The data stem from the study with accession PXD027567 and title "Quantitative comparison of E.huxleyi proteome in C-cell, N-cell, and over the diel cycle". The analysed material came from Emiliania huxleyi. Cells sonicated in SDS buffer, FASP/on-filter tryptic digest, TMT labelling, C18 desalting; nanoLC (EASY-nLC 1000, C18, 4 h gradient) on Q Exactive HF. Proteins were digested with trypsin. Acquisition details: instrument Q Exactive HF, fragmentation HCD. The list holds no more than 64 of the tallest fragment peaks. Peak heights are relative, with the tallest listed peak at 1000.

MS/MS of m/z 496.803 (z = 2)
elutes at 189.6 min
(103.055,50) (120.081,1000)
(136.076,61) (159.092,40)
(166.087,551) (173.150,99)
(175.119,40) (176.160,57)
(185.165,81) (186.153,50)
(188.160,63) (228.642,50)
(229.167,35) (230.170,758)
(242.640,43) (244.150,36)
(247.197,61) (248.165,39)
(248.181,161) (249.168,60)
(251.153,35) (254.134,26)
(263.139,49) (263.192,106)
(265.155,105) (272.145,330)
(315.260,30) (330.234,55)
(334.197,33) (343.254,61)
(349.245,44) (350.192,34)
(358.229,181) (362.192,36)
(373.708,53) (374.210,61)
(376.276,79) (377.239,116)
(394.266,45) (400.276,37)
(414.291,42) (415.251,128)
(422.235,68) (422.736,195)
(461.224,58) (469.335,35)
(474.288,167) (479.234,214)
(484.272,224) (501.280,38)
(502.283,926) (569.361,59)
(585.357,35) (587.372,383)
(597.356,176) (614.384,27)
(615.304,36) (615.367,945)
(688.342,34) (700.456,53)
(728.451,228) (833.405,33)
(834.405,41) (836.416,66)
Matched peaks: 166.087 -> y1 +F, 265.155 -> y2 +V, 358.229 -> b1 +(+229.16)-Q, 415.251 -> b2 +G, 502.283 -> b3 +S, 615.367 -> b4 +I, 728.451 -> b5 +L, 484.272 -> b3-H2O, 597.356 -> b4-H2O, 330.234 -> a1, 474.288 -> a3, 587.372 -> a4, 700.456 -> a5, 120.081 -> imm(F), 230.170 -> intact tag
Plausible peptides:
#1 (+229.16)-QGSILVF (confidence 0.98)
Molecular formula: C44[13C]4H78N9[15N]O12
Calculated monoisotopic mass: 991.5905 Da
Backbone bonds with an ion: 6 of 6
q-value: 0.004
Termini: one end was not made by the enzyme